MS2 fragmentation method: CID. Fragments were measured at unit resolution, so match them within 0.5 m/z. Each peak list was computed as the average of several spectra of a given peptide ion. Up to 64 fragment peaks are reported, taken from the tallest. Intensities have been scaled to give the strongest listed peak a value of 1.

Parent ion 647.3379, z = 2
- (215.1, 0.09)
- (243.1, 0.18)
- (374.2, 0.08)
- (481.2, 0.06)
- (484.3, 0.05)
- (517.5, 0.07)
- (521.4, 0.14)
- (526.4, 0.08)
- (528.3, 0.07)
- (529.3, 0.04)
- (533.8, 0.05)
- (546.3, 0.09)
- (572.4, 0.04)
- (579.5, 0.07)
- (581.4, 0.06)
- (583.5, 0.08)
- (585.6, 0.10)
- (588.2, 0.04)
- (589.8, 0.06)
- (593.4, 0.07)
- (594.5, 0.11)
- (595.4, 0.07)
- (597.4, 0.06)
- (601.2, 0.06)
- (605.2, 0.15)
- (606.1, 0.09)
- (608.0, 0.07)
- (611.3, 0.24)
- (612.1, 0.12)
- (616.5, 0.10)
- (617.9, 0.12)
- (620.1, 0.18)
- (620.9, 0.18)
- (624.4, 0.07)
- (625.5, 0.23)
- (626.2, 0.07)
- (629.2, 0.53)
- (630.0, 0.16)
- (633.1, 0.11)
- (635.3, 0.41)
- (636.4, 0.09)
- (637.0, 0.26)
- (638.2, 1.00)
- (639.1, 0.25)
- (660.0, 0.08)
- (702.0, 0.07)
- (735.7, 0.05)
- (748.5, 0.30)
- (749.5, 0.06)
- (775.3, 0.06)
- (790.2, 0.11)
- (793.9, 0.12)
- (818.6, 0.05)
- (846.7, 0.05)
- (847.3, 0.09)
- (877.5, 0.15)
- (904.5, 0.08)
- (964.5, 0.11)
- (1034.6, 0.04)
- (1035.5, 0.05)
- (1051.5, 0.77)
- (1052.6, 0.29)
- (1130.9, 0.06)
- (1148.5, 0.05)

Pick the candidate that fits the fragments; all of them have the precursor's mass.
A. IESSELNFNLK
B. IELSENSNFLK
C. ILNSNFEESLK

Answer: A, IESSELNFNLK. The b and y ion matches total 11 for A, 7 for B and 4 for C.

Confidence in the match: 0.99
Assignments: 215.1 = a2; 243.1 = b2; 374.2 = y3; 521.4 = y4; 526.4 = y9^2; 528.3 = b5-18; 546.3 = b5; 635.3 = y5; 636.4 = y5 isotope; 638.2 = prec-18^2; 748.5 = y6; 749.5 = y6 isotope; 877.5 = y7; 964.5 = y8; 1051.5 = y9; 1052.6 = y9 isotope